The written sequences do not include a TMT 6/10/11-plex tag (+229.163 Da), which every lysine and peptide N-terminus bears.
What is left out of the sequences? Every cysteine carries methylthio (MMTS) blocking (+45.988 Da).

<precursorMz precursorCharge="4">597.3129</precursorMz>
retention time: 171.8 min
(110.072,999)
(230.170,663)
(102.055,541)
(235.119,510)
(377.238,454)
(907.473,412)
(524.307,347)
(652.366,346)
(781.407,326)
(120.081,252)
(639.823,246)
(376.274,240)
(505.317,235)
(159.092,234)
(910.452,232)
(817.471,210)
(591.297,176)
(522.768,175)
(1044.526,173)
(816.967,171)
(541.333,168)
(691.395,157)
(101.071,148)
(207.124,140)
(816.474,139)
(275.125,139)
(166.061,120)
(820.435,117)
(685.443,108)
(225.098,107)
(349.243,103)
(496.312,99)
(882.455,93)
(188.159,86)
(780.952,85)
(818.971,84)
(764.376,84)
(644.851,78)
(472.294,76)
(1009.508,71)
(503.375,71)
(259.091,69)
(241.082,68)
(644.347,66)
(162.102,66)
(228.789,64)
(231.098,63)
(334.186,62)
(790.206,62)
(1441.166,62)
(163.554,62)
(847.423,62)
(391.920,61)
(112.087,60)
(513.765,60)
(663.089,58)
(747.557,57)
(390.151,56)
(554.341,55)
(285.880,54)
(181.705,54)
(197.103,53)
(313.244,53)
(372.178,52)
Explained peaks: [(376.27, "y_1 +K"), (505.32, "y_2 +E"), (691.40, "y_3 +W"), (820.44, "y_4 +E"), (907.47, "y_5 +S"), (1044.53, "y_6 +H"), (522.77, "y_6++"), (591.30, "y_7++ +H"), (639.82, "y_8++ +P"), (377.24, "b_1 +F"), (524.31, "b_2 +F"), (652.37, "b_3 +Q"), (781.41, "b_4 +E"), (910.45, "b_5 +E"), (1009.51, "b_6 +V"), (513.77, "y_6-H2O++"), (764.38, "b_4-NH3"), (349.24, "a_1"), (496.31, "a_2"), (882.46, "a_5"), (197.10, "int HS-CO"), (207.12, "int PH-CO"), (225.10, "int HS"), (231.10, "int EE-CO"), (235.12, "int PH"), (241.08, "int EE-H2O"), (259.09, "int EE"), (275.13, "int HH"), (334.19, "int VPH"), (372.18, "int PHH"), (101.07, "Q immonium"), (102.06, "E immonium"), (110.07, "H immonium"), (120.08, "F immonium"), (159.09, "W immonium"), (230.17, "tag ion")]
Shortlist: {"FFQEEVVPHHSEWEK": "99%"}
Modifications: only the fixed ones
Molecular formula: C106[13C]8H162N24[15N]2O30
Theoretical neutral mass: 2385.2159 Da
Mass error: +2.7 ppm
Explained intensity: 78%
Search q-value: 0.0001
Protein match: KAT8 regulatory NSL complex subunit 1 like (KANSL1L, G1SRD2)
Location: 67-81

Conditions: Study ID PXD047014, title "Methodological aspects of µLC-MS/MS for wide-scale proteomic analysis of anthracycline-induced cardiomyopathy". Biological source: Oryctolagus cuniculus. Experimental condition: strain: New Zealand White; material: left ventricular myocardium; tmt channels: daunorubicin-treated and saline control, 3 animals each. Peptides were generated by digestion with trypsin. The peptide ions were fragmented by HCD; the mass spectrometer was Q Exactive.